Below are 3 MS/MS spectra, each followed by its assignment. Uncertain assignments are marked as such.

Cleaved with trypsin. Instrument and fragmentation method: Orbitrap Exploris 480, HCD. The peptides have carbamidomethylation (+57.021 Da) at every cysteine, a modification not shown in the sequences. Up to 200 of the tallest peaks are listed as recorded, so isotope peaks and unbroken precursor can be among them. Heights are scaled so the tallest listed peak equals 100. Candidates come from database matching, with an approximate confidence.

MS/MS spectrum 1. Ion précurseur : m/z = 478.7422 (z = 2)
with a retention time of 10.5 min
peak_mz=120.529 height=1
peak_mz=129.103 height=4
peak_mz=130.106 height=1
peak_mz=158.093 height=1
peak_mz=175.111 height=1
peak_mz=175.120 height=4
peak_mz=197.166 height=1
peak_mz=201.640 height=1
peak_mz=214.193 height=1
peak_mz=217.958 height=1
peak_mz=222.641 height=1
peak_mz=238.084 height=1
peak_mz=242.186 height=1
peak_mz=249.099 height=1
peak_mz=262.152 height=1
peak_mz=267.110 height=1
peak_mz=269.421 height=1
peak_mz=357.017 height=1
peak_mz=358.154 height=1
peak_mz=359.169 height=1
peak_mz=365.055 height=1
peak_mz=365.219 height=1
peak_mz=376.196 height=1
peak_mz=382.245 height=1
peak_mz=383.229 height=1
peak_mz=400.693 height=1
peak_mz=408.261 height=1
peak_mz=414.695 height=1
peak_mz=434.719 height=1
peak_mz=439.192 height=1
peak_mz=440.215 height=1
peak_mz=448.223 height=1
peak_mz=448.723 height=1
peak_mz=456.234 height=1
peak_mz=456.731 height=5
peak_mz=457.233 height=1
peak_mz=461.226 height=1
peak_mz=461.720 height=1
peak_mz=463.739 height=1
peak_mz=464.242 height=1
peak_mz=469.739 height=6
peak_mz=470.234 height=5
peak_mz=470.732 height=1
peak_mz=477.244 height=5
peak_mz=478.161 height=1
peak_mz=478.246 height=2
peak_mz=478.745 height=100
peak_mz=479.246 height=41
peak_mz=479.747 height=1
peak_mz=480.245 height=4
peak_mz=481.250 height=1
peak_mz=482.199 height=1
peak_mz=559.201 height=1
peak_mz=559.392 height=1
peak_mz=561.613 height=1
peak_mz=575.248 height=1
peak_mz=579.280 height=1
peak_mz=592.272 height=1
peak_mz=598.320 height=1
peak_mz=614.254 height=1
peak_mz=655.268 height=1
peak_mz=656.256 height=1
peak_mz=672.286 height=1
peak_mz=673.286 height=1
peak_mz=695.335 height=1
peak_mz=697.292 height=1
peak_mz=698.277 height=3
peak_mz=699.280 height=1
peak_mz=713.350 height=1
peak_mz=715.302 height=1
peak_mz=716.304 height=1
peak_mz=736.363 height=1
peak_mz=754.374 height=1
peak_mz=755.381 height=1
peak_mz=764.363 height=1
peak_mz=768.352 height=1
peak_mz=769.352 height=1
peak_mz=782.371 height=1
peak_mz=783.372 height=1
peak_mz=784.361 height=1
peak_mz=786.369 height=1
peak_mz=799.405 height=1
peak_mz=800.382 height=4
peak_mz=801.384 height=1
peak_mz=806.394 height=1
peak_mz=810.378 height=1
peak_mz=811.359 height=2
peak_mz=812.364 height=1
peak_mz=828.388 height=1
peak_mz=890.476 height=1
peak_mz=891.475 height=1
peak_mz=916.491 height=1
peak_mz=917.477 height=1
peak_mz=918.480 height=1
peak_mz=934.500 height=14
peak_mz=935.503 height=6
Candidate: KITDTNSR + a sodium ion in place of a proton (+21.982 Da) (site open)
Reliability: probable, 90%
Runners-up: none found
Annotated peaks:
175.120: y1
262.152: y2
376.196: y3
614.254: y5
715.302: y6
358.154: y6++
828.388: y7
414.695: y7++
242.186: b2
695.335: b6
782.371: b7
158.093: y1-NH3
359.169: y3-NH3
697.292: y6-H2O
698.277: y6-NH3
810.378: y7-H2O
811.359: y7-NH3
764.363: b7-H2O
214.193: a2
754.374: a7
469.739: prec-H2O++
470.234: prec-NH3++
478.745: prec++
470.732: prec-NH3++ isotope
479.246: prec++ isotope
479.747: prec++ 2nd isotope
699.280: y6-NH3 isotope
716.304: y6 isotope
755.381: a7 isotope
783.372: b7 isotope
812.364: y7-NH3 isotope

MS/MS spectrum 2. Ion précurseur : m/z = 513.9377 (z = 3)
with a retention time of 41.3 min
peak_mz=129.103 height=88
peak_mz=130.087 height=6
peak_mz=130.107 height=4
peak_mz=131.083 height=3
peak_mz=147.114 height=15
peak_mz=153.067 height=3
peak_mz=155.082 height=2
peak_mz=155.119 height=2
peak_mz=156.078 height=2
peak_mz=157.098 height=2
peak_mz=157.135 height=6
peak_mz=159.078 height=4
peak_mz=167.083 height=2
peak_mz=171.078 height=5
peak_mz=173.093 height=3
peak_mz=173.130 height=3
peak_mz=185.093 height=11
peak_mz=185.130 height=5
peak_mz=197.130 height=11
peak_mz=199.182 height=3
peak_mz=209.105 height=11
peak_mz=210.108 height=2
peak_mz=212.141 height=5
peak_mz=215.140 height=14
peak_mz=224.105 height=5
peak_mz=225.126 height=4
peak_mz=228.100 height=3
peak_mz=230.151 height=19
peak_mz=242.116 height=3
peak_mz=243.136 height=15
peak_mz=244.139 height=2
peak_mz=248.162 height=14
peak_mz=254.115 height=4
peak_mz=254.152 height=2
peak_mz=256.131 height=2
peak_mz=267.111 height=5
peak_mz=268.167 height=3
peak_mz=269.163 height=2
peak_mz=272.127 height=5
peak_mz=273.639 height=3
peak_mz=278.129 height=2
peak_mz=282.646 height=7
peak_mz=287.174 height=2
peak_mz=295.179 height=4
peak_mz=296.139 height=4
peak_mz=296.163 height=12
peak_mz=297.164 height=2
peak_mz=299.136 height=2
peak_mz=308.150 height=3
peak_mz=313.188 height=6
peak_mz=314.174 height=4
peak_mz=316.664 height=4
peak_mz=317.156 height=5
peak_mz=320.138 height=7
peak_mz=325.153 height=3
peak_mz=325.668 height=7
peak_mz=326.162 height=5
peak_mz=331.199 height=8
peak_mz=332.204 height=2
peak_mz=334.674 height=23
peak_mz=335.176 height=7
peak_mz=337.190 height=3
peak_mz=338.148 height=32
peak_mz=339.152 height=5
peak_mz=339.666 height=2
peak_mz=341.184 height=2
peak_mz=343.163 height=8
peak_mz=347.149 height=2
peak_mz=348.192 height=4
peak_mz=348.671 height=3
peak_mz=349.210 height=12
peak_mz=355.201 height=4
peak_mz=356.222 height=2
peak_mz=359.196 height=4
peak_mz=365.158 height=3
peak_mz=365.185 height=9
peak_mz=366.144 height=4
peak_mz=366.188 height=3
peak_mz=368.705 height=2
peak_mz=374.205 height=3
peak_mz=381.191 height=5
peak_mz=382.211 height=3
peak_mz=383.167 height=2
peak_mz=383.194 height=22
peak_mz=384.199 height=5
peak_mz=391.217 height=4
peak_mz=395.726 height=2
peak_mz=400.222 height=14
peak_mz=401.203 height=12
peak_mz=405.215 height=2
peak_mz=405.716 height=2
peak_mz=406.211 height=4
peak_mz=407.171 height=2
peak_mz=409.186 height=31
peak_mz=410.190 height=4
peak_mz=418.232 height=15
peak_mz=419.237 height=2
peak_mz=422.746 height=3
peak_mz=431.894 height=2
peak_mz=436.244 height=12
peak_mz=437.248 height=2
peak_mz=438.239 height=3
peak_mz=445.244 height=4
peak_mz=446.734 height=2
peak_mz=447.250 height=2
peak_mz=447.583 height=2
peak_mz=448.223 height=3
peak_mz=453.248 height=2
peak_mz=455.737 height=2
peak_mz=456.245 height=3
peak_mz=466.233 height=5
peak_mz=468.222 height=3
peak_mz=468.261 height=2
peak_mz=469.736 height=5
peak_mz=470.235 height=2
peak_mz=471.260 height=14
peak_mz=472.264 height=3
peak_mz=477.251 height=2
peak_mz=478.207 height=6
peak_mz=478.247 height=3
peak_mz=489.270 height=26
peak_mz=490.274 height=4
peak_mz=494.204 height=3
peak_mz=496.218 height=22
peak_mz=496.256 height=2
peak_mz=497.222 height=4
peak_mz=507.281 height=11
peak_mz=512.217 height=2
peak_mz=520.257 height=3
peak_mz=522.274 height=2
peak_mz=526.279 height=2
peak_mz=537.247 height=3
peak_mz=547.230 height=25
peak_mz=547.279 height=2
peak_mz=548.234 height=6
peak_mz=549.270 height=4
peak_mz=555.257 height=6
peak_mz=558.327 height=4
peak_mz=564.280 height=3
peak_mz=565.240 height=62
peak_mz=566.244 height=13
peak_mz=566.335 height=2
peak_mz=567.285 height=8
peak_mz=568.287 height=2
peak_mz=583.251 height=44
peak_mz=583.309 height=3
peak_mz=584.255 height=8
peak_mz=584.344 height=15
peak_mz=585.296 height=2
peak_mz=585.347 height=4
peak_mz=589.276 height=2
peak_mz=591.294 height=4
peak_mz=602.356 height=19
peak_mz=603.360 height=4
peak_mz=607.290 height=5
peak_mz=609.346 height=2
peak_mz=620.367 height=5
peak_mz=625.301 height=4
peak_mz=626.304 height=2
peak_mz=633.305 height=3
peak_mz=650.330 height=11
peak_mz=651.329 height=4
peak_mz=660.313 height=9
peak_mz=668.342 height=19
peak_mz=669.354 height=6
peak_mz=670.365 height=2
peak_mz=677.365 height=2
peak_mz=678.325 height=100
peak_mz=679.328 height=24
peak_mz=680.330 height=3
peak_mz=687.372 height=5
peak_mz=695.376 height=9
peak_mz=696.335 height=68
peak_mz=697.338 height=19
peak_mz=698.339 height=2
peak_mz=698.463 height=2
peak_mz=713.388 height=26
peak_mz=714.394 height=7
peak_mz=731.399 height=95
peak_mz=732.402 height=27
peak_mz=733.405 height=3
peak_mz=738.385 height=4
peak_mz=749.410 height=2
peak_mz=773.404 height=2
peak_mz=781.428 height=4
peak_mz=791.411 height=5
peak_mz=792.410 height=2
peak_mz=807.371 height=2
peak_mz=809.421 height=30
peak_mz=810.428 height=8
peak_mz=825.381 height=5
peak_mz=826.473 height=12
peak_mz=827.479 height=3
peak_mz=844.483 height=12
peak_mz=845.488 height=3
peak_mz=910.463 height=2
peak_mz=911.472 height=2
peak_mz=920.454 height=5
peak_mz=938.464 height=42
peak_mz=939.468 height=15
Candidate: no confident match

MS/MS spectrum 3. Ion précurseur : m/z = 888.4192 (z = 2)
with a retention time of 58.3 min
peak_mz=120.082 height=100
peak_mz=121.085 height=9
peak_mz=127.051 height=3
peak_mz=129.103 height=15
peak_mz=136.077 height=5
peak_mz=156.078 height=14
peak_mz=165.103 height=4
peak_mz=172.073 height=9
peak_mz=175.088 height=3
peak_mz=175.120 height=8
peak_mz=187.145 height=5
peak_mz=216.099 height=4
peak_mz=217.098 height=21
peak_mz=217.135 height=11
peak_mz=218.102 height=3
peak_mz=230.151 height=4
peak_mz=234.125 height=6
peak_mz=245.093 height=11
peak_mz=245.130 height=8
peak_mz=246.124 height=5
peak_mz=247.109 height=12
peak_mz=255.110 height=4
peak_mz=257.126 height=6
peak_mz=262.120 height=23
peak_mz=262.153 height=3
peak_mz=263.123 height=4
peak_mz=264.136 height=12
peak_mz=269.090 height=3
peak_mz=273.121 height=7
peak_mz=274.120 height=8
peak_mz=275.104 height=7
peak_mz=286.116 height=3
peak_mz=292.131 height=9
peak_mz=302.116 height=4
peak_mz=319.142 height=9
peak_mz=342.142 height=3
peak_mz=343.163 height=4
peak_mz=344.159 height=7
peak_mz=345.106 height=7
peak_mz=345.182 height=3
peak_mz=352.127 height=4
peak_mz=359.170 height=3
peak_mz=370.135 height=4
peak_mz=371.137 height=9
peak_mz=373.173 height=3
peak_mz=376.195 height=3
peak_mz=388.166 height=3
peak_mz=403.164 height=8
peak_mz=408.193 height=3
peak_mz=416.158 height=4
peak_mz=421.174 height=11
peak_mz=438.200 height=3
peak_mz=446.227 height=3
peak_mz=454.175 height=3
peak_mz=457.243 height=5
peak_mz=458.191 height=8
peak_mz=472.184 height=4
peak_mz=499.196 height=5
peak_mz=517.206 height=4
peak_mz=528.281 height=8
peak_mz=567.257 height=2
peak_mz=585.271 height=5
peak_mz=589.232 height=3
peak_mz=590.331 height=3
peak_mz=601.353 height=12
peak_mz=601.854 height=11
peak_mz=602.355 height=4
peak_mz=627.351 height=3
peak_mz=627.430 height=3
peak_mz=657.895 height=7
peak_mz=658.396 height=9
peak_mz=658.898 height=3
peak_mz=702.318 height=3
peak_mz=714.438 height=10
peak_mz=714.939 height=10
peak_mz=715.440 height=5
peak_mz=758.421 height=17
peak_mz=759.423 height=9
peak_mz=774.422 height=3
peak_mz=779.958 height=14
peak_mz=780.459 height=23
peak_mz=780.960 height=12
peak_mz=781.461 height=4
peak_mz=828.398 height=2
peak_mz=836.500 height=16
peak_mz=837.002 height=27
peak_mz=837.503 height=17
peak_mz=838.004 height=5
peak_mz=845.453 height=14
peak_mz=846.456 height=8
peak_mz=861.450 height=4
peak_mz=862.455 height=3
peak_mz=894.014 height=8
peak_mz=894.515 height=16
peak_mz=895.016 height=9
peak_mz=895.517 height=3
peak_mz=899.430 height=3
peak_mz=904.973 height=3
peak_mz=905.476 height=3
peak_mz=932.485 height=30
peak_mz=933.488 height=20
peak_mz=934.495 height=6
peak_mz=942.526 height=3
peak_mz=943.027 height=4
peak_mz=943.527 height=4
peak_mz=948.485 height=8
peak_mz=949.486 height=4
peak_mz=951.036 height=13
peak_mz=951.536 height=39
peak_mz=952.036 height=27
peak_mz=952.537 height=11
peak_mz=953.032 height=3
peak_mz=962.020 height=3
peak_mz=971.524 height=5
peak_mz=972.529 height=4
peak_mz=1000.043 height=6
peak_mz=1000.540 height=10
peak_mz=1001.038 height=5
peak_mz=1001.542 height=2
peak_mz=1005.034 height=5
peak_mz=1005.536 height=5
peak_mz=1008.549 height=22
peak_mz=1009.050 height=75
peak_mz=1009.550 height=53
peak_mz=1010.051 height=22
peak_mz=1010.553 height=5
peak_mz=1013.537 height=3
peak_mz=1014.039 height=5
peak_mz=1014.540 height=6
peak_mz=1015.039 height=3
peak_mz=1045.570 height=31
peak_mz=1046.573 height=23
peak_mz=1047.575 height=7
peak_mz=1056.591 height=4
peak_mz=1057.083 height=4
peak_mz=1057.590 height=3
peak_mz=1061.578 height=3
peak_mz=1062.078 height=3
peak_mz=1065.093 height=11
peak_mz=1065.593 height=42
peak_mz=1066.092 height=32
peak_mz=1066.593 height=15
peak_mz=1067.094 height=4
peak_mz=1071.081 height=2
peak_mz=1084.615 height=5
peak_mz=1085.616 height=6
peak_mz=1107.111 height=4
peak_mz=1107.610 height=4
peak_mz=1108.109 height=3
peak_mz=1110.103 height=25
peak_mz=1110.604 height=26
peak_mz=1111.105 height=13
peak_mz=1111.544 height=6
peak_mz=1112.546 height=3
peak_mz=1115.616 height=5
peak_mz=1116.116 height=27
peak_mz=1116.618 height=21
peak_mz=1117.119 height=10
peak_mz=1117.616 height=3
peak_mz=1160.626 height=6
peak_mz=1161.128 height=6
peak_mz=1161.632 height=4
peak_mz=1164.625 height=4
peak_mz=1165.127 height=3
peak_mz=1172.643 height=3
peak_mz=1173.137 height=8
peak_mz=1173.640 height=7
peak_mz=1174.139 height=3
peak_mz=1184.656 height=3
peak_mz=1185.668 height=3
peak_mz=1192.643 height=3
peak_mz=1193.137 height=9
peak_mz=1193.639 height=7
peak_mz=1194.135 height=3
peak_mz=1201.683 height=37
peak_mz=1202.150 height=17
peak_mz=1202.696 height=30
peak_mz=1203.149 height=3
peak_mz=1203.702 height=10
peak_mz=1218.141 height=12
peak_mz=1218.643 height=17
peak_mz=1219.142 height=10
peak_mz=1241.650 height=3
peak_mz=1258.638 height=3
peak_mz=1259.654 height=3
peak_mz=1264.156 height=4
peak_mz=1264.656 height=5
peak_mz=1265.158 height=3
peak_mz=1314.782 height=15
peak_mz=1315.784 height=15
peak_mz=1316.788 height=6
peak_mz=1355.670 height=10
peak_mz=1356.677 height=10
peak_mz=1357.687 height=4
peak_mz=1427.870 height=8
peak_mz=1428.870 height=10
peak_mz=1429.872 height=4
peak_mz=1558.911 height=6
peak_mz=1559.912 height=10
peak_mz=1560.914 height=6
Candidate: QYEPFYSSFVALSTH
Reliability: confident, 98%
Runners-up: none found
Elemental formula: C84H114N18O25
Precursor error: +2.0 ppm
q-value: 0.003
Annotated peaks:
156.078: y1
257.126: y2
344.159: y3
457.243: y4
528.281: y5
627.351: y6
774.422: y7
861.450: y8
948.485: y9
1111.544: y10
1355.670: y12
292.131: b2
421.174: b3
274.120: b2-H2O
275.104: b2-NH3
403.164: b3-H2O
264.136: a2
120.082: imm F
136.077: imm Y
121.085: imm F isotope
862.455: y8 isotope
949.486: y9 isotope
1112.546: y10 isotope
1356.677: y12 isotope
1357.687: y12 2nd isotope